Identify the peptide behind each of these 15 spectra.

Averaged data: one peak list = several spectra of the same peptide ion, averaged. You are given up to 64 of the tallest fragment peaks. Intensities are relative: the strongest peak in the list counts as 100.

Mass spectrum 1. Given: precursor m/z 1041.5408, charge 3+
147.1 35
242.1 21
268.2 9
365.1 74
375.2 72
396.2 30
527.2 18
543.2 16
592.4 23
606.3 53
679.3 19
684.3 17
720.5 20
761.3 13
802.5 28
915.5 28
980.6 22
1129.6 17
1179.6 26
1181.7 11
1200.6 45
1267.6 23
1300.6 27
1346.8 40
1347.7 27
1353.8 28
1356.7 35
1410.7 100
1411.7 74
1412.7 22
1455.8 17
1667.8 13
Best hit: LFNAPLGDAETAVGVGTVGSSEAIM(ox)LAGLAFK
Match confidence: 90%
Peak identities: 147.1 is y1; 365.1 is y3; 268.2 is y5^2; 606.3 is y6; 1179.6 is y11; 1353.8 is y13; 1410.7 is y14; 1667.8 is y17; 375.2 is b3; 543.2 is b5; 1129.6 is b11; 1200.6 is b12; 1356.7 is b14; 679.3 is b14^2; 1455.8 is b15; 1411.7 is y14+i

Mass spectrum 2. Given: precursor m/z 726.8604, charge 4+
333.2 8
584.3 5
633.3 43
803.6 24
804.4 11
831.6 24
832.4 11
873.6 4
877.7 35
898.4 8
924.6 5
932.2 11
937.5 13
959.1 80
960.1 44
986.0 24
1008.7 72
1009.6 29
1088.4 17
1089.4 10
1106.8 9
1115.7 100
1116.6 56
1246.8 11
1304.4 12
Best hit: LALDYVDVVYC(cam)HRPDASTPVEETVR
Match confidence: 90%
Peak identities: 633.3 is y5; 1088.4 is y10; 877.7 is y15^2; 959.1 is y16^2; 1008.7 is y17^2; 1115.7 is y19^2; 1246.8 is y21^2; 831.6 is y21^3; 1304.4 is y22^2; 1106.8 is y19-18^2; 1089.4 is y10+i

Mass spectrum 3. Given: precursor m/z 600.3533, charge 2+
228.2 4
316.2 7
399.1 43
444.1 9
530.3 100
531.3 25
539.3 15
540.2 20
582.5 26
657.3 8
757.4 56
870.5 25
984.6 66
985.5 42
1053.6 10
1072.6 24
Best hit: QSDLLIELIR
Match confidence: 90%
Peak identities: 530.3 is y4; 984.6 is y8; 444.1 is b4; 1053.6 is y9-18; 539.3 is b5-18; 540.2 is b5-17; 531.3 is y4+i; 985.5 is y8+i

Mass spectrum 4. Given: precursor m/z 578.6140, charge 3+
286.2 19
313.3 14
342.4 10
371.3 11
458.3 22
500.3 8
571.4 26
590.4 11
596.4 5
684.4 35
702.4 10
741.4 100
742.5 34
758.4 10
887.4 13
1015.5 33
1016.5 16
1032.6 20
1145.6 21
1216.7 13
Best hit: MGDTLAIQYGGSAAHNK
Match confidence: 90%
Peak identities: 684.4 is y7; 741.4 is y8; 371.3 is y8^2; 1032.6 is y10; 1145.6 is y11; 1216.7 is y12; 702.4 is b7; 887.4 is y9-17; 1015.5 is y10-17; 286.2 is b3-18; 500.3 is b5-18; 571.4 is b6-18; 742.5 is y8+i; 1016.5 is y10-17+i

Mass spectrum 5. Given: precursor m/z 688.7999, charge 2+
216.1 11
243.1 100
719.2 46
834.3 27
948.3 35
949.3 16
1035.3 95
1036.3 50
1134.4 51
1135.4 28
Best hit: LEVSNDADDNER
Match confidence: 90%
Peak identities: 719.2 is y6; 834.3 is y7; 948.3 is y8; 1035.3 is y9; 1134.4 is y10; 243.1 is b2; 949.3 is y8+i; 1036.3 is y9+i; 1135.4 is y10+i

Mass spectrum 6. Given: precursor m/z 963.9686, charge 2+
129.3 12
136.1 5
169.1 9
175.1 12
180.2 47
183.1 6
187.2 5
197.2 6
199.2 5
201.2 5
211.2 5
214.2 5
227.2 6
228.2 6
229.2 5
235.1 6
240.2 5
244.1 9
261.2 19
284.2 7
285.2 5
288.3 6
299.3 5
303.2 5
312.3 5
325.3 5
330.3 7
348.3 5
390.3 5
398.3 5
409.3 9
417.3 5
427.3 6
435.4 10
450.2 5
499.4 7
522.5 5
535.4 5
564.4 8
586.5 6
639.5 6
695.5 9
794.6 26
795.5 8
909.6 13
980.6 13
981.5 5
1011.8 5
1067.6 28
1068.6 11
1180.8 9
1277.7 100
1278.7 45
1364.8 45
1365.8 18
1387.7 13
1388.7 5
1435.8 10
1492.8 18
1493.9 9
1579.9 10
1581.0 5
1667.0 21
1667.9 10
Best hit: LM(ox)SSGASPLSADVMEFLR
Match confidence: 99%
Peak identities: 175.1 is y1; 288.3 is y2; 564.4 is y4; 695.5 is y5; 794.6 is y6; 909.6 is y7; 980.6 is y8; 1067.6 is y9; 1180.8 is y10; 1277.7 is y11; 639.5 is y11^2; 1364.8 is y12; 1435.8 is y13; 1579.9 is y15; 1667.0 is y16; 261.2 is b2; 348.3 is b3; 330.3 is b3-18; 417.3 is b4-18; 535.4 is a6; 435.4 is y3 or b4; 1492.8 is y14 or b15; 795.5 is y6+i; 981.5 is y8+i; 1068.6 is y9+i; 1278.7 is y11+i; 1365.8 is y12+i; 1581.0 is y15+i; 1667.9 is y16+i

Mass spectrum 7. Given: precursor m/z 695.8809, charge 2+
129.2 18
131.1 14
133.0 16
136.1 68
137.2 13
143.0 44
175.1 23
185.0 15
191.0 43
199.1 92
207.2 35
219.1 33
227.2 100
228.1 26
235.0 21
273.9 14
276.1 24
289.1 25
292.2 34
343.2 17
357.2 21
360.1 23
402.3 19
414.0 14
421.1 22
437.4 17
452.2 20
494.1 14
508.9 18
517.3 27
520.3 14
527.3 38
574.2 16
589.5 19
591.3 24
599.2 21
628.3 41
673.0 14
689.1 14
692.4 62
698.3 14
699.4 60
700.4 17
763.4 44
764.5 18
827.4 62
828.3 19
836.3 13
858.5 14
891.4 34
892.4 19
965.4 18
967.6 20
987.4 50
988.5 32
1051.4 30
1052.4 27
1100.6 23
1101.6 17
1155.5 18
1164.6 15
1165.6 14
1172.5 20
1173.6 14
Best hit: LLLC(cam)QATAVVM(ox)R
Match confidence: 99%
Peak identities: 175.1 is y1; 520.3 is y4; 591.3 is y5; 692.4 is y6; 763.4 is y7; 891.4 is y8; 1051.4 is y9; 1164.6 is y10; 227.2 is b2; 628.3 is b5; 699.4 is b6; 199.1 is a2; 700.4 is b6+i; 764.5 is y7+i; 892.4 is y8+i

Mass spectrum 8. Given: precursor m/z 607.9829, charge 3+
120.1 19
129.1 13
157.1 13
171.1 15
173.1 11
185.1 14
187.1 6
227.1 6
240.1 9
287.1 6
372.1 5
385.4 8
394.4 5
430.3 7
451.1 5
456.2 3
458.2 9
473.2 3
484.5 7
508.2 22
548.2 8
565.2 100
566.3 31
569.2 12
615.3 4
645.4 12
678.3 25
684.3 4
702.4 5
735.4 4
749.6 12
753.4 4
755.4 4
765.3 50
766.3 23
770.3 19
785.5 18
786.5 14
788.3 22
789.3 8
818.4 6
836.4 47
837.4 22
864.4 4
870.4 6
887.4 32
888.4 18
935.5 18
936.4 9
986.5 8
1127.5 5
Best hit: NKEELSSVVASLGGFER
Match confidence: 99%
Peak identities: 451.1 is y3; 508.2 is y4; 565.2 is y5; 678.3 is y6; 765.3 is y7; 836.4 is y8; 935.5 is y9; 372.1 is b3; 788.3 is b7; 887.4 is b8; 986.5 is b9; 157.1 is y1-18; 287.1 is y2-17; 548.2 is y5-17; 818.4 is y8-18; 684.3 is b6-17; 770.3 is b7-18; 870.4 is b8-17; 1127.5 is b11-17; 473.2 is a4; 120.1 is imm F; 566.3 is y5+i; 766.3 is y7+i; 789.3 is b7+i; 837.4 is y8+i; 888.4 is b8+i; 936.4 is y9+i

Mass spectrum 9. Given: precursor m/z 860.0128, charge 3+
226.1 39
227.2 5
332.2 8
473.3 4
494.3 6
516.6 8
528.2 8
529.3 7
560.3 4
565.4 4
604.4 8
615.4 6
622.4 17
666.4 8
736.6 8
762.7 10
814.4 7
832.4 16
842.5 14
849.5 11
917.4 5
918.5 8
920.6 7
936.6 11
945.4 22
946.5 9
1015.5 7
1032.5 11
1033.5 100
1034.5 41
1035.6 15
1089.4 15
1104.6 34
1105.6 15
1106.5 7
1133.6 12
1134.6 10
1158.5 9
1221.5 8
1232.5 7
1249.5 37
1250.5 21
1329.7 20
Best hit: N(deam)C(cam)GHC(cam)SDLSGC(cam)PQAPSNIEGDSSK
Match confidence: 90%
Peak identities: 622.4 is y6; 849.5 is y8; 936.6 is y9; 1033.5 is y10; 1104.6 is y11; 1329.7 is y13; 832.4 is b7; 945.4 is b8; 473.3 is b8^2; 1032.5 is b9; 1089.4 is b10; 1249.5 is b11; 604.4 is y6-18; 918.5 is y9-18; 1015.5 is y10-18; 736.6 is y14-18^2; 814.4 is b7-18; 917.4 is a8; 1221.5 is a11; 762.7 is y22-18^3 or y22-17^3; 946.5 is b8+i; 1034.5 is y10+i; 1105.6 is y11+i; 1250.5 is b11+i

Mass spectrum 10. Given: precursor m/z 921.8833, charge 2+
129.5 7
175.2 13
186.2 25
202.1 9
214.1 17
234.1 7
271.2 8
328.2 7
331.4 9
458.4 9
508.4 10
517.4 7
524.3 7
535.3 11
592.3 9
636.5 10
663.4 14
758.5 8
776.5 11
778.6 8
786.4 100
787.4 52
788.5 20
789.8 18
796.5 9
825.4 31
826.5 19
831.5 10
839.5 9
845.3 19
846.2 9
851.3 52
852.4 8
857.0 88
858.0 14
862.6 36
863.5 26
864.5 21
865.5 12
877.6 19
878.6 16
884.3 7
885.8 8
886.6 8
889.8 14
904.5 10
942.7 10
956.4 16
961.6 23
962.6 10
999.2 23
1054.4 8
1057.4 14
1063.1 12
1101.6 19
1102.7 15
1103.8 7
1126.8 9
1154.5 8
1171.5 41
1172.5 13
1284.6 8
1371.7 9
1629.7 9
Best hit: NVGSNSINTC(cam)C(cam)TGDESK
Match confidence: 99%
Peak identities: 234.1 is y2; 535.3 is y5; 636.5 is y6; 796.5 is y7; 956.4 is y8; 1057.4 is y9; 1171.5 is y10; 1284.6 is y11; 1371.7 is y12; 1629.7 is y15; 214.1 is b2; 271.2 is b3; 786.4 is b8; 517.4 is y5-18; 1154.5 is y10-17; 186.2 is a2; 787.4 is b8+i; 1172.5 is y10+i

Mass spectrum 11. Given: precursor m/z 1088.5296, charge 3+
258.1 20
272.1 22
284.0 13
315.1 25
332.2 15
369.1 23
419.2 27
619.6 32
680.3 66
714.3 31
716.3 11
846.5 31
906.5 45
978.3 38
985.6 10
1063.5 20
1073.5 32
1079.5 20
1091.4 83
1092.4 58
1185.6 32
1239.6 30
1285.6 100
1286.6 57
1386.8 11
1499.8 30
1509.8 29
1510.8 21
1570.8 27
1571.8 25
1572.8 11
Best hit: RDDTPEYTIFVGDLAADVTDYLLQETFR
Match confidence: 90%
Peak identities: 680.3 is y5; 906.5 is y7; 1285.6 is y10; 1499.8 is y12; 1570.8 is y13; 272.1 is b2; 714.3 is b6; 978.3 is b8; 1091.4 is b9; 619.6 is b10^2; 1509.8 is b13; 369.1 is b3-18; 1073.5 is b9-18; 1063.5 is a9; 1092.4 is b9+i; 1286.6 is y10+i; 1510.8 is b13+i; 1571.8 is y13+i

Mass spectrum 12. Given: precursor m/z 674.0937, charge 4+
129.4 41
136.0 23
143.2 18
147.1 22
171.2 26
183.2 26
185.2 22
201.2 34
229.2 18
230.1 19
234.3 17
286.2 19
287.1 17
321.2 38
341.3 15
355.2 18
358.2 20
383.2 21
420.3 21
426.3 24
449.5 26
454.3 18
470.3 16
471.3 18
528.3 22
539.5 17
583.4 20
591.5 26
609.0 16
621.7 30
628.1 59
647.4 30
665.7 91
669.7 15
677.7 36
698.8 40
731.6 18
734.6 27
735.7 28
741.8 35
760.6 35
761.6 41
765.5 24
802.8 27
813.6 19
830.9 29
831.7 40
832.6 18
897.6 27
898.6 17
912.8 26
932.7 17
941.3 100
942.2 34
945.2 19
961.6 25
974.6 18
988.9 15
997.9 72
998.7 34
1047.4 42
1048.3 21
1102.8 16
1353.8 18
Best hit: LGDNAEVLGYGHLGDGN(deam)LHLNIVSSK
Match confidence: 85%
Close rivals: LGDN(deam)AEVLGYGHLGDGNLHLNIVSSK [10%]; LGDNAEVLGYGHLGDGNLHLN(deam)IVSSK [5%]
These differ only in where the modification sits.
Peak identities for the first candidate: 147.1 is y1; 234.3 is y2; 321.2 is y3; 420.3 is y4; 647.4 is y6; 760.6 is y7; 897.6 is y8; 449.5 is y8^2; 734.6 is y14^2; 831.7 is y16^2; 941.3 is y18^2; 628.1 is y18^3; 997.9 is y19^2; 665.7 is y19^3; 1047.4 is y20^2; 741.8 is y21^3; 765.5 is y22^3; 171.2 is b2; 286.2 is b3; 471.3 is b5; 932.7 is y18-18^2; 383.2 is b4-17; 454.3 is b5-17; 143.2 is a2; 698.8 is b14^2 or y20^3; 136.0 is imm Y; 898.6 is y8+i

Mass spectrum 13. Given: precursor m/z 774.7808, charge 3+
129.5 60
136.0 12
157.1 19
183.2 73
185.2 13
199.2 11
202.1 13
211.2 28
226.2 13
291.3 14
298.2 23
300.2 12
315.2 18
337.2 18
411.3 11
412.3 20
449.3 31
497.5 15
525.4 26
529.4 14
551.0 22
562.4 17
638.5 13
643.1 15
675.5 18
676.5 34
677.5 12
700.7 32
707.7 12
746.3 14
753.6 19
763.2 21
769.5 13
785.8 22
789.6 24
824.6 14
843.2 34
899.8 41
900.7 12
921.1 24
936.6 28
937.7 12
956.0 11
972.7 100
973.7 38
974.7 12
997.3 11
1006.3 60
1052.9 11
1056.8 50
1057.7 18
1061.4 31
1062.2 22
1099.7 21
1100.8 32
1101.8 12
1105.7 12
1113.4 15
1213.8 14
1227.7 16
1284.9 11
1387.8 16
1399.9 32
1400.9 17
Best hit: PLSNLLDAVN(deam)AIKPTVLIGTSGK
Match confidence: 99%
Peak identities: 291.3 is y3; 449.3 is y5; 562.4 is y6; 675.5 is y7; 972.7 is y10; 1100.8 is y11; 551.0 is y11^2; 1213.8 is y12; 1284.9 is y13; 643.1 is y13^2; 1399.9 is y14; 700.7 is y14^2; 785.8 is y16^2; 843.2 is y17^2; 899.8 is y18^2; 956.0 is y19^2; 1056.8 is y21^2; 1113.4 is y22^2; 211.2 is b2; 298.2 is b3; 412.3 is b4; 525.4 is b5; 638.5 is b6; 753.6 is b7; 183.2 is a2; 824.6 is b16^2 or b8; 973.7 is y10+i; 1101.8 is y11+i; 1400.9 is y14+i

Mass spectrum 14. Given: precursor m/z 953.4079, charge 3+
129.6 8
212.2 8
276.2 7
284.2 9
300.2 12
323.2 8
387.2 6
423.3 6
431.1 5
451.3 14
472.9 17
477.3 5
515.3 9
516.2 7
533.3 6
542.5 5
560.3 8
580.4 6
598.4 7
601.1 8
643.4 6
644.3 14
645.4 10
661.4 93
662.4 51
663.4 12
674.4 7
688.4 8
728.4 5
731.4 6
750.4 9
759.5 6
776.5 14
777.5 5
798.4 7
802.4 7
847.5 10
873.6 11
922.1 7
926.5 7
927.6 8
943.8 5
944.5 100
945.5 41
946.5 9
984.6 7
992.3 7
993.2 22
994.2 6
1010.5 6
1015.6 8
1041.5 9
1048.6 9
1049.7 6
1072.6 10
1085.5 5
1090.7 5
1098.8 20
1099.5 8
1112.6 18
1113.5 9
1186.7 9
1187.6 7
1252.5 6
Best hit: M(ox)KQEEPPQGAPSDMEN(deam)GAPADPSSNEK
Match confidence: 99%
Peak identities: 477.3 is y4; 661.4 is y6; 776.5 is y7; 847.5 is y8; 944.5 is y9; 472.9 is y9^2; 1015.6 is y10; 1072.6 is y11; 533.3 is b4; 984.6 is b8; 1041.5 is b9; 1112.6 is b10; 643.4 is y6-18; 926.5 is y9-18; 927.6 is y9-17; 387.2 is b3-17; 515.3 is b4-18; 644.3 is b5-18; 731.4 is a6; 777.5 is y7+i; 945.5 is y9+i; 1113.5 is b10+i

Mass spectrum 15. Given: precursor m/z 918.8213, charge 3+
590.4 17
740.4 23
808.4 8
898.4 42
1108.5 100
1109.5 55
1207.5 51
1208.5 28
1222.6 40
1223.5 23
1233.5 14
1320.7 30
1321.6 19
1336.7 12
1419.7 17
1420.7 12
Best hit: LEDAIEHLTNAIVLNPLSAIMYGTR
Match confidence: 90%
Peak identities: 740.4 is y6; 898.4 is y8; 1108.5 is y10; 1222.6 is y11; 808.4 is b7; 1207.5 is b11; 1320.7 is b12; 1419.7 is b13; 1109.5 is y10+i; 1208.5 is b11+i; 1223.5 is y11+i; 1321.6 is b12+i; 1420.7 is b13+i

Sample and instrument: The biological material was derived from Zea mays. Peptides were fragmented with HCD. Fragment masses are of low resolution, good to about 0.5 m/z.